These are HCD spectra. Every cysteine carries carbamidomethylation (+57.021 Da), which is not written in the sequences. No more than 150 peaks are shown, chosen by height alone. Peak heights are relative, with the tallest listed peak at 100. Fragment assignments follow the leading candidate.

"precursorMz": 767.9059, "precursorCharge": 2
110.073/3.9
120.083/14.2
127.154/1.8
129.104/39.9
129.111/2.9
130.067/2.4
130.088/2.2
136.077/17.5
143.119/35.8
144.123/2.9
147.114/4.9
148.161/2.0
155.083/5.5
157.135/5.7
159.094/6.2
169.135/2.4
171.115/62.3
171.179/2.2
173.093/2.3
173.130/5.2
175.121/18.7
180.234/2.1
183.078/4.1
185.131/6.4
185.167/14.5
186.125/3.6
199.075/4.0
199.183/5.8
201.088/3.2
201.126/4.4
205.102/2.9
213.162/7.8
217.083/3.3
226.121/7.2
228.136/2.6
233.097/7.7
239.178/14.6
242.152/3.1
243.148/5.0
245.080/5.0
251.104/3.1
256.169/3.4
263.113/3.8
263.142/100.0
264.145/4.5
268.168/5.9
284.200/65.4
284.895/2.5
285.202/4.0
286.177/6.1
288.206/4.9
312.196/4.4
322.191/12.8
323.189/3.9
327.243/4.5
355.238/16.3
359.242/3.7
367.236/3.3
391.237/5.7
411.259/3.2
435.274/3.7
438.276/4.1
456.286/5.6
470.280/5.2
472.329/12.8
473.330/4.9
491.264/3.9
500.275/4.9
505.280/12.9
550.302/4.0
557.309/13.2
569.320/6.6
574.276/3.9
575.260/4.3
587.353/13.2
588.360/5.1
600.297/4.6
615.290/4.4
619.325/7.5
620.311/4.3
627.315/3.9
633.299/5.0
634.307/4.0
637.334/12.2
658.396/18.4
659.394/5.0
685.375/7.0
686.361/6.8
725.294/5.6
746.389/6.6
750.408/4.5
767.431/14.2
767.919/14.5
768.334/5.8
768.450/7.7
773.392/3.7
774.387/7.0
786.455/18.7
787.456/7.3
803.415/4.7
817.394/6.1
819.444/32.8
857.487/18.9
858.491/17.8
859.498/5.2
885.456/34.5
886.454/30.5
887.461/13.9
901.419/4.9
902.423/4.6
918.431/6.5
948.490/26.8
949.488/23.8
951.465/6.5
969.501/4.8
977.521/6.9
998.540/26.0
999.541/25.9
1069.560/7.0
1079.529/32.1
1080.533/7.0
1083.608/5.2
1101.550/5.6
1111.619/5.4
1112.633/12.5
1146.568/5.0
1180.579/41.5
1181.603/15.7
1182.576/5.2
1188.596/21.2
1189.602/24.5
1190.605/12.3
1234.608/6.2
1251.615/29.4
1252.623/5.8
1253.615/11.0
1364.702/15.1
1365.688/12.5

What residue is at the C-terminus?
Phenylalanine, written F.

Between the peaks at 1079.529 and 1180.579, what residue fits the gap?
A difference of 101.050 is observed; it matches threonine (T), residue mass 101.048.

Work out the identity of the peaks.
263.142 y2
284.200 b3
171.115 b2
1180.579 y11
143.119 a2
819.444 y8
1079.529 y10
1251.615 y12
948.490 y9
949.488 y9 iso1
355.238 b4
1364.702 y13
185.167 VL-CO internal
120.083 imm. F
505.280 y5
213.162 VL internal
233.097 TM internal
619.325 y6
1080.533 y10 iso1
569.320 b6-H2O
185.131 LA internal
286.177 LAT internal
268.168 LAT-H2O internal
1252.623 y12 iso1
157.135 LA-CO internal
391.237 y3
456.286 b5
155.083 AT-H2O internal
173.130 SL-CO internal
243.148 GGK internal
264.145 y2 iso1
327.243 a4
201.126 SL internal
438.276 b5-H2O
285.202 b3 iso1
199.075 ES-H2O internal
186.125 GK internal
217.083 ES internal
144.123 a2 iso1
205.102 TM-CO internal
228.136 LN internal
173.093 AT internal

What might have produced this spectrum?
{"AVLATMESLNGGKPF": 0.99}